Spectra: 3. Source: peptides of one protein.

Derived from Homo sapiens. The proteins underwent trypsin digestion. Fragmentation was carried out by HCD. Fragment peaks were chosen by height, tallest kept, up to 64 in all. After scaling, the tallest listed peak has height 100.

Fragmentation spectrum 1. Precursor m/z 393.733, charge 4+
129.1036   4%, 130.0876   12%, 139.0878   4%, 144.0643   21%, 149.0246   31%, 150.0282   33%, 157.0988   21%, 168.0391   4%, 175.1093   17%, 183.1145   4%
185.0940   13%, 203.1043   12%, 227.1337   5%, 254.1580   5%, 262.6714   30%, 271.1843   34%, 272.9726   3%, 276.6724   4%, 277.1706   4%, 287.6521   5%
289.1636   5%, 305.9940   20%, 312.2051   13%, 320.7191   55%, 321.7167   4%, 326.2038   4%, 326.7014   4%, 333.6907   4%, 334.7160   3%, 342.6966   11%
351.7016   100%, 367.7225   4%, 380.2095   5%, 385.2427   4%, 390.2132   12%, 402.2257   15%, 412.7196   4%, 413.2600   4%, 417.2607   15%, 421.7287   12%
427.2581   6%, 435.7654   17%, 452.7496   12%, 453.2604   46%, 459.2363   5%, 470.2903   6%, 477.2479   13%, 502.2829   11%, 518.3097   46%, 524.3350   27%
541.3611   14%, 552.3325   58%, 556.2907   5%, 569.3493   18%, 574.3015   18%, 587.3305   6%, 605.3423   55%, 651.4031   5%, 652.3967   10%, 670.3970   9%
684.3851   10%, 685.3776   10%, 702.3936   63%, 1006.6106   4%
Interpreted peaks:
  417.26 y3
  518.31 y4
  605.34 y5
  702.39 y6
  351.70 y6++
  402.23 y7++
  452.75 y8++
  502.28 y9++
  470.29 b4
  334.72 b6++
  385.24 b7++
  435.77 b8++
  129.10 y1-H2O
  130.09 y1-NH3
  587.33 y5-H2O
  684.39 y6-H2O
  342.70 y6-H2O++
  453.26 b4-NH3
  227.13 b4-NH3++
  552.33 b5-NH3
  276.67 b5-NH3++
  651.40 b6-NH3
  326.20 b6-NH3++
  157.10 int(PS-CO)
  175.11 int(TT-CO)
  185.09 int(PS)
  203.10 int(TT)
  459.24 int(STNR)
  556.29 int(PSTNR)
Interpretation: KRANVVTTPSTNRK (firm, 99%)

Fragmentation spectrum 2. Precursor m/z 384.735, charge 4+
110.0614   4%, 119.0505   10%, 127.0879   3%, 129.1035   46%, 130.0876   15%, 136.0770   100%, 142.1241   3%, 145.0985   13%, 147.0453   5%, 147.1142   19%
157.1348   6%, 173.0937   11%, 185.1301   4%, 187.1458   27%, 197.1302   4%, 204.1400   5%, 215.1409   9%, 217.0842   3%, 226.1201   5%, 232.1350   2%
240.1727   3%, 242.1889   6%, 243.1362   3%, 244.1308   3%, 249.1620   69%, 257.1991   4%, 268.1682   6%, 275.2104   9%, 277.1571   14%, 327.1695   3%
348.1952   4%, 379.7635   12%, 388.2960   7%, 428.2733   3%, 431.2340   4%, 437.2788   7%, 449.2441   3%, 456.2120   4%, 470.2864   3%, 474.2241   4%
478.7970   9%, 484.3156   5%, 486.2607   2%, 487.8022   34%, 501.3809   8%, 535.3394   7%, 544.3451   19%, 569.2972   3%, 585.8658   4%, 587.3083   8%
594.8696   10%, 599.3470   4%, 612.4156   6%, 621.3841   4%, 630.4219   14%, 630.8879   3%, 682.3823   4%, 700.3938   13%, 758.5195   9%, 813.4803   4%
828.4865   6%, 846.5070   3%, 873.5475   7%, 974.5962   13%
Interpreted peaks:
  147.11 y1
  275.21 y2
  388.30 y3
  501.38 y4
  630.42 y5
  758.52 y6
  379.76 y6++
  873.55 y7
  437.28 y7++
  974.60 y8
  487.80 y8++
  544.35 y9++
  594.87 y10++
  277.16 b2
  348.20 b3
  449.24 b4
  129.10 y1-H2O
  130.09 y1-NH3
  257.20 y2-H2O
  612.42 y5-H2O
  428.27 y7-H2O++
  478.80 y8-H2O++
  535.34 y9-H2O++
  585.87 y10-H2O++
  621.38 y11-H2O++
  431.23 b4-H2O
  249.16 a2
  145.10 int(AT-CO)
  157.13 int(IA-CO)
  173.09 int(AT)
  185.13 int(IA)
  187.15 int(TI-CO)
  197.13 int(TI-H2O)
  215.14 int(TI)
  217.08 int(TD)
  242.19 int(LK)
  243.14 int(EL)
  244.13 int(DK)
  474.22 int(TDKE)
  484.32 int(KELL)
  486.26 int(DKEL)
  136.08 imm(Y)
Interpretation: YIATITDKELLKK (firm, 99%)

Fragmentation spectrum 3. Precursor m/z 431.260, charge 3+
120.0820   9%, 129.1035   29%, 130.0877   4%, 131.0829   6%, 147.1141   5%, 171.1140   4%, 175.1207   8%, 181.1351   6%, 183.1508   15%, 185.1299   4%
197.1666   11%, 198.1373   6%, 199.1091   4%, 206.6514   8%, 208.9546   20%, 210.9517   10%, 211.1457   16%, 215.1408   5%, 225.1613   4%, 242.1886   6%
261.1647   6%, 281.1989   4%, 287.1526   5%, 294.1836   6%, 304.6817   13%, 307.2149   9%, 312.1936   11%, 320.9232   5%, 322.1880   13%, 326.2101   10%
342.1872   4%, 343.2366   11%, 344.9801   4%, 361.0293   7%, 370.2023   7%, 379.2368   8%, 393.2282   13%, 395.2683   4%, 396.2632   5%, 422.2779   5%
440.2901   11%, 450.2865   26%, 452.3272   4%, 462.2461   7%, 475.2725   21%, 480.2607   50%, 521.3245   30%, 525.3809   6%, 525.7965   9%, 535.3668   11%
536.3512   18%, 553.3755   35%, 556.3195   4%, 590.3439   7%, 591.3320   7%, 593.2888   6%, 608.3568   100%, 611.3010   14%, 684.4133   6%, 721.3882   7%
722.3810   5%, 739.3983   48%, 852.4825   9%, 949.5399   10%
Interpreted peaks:
  147.11 y1
  450.29 y3
  521.32 y4
  261.16 y4++
  608.36 y5
  304.68 y5++
  739.40 y6
  370.20 y6++
  852.48 y7
  949.54 y8
  475.27 y8++
  525.80 y9++
  242.19 b2
  343.24 b3
  440.29 b4
  553.38 b5
  684.41 b6
  129.10 y1-H2O
  130.09 y1-NH3
  590.34 y5-H2O
  591.33 y5-NH3
  721.39 y6-H2O
  225.16 b2-NH3
  326.21 b3-NH3
  422.28 b4-H2O
  535.37 b5-H2O
  536.35 b5-NH3
  525.38 a5
  171.11 int(TP-CO)
  183.15 int(PL-CO)
  199.11 int(TP)
  211.15 int(PL)
  215.14 int(IT)
  294.18 int(ITP-H2O)
  312.19 int(ITP)
  342.19 int(PLM)
  120.08 imm(F)
Interpretation: KITPLMSAFRK (firm, 99%)

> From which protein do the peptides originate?
Ankyrin repeat and KH domain-containing protein 1 (ANKHD1, Q8IWZ3).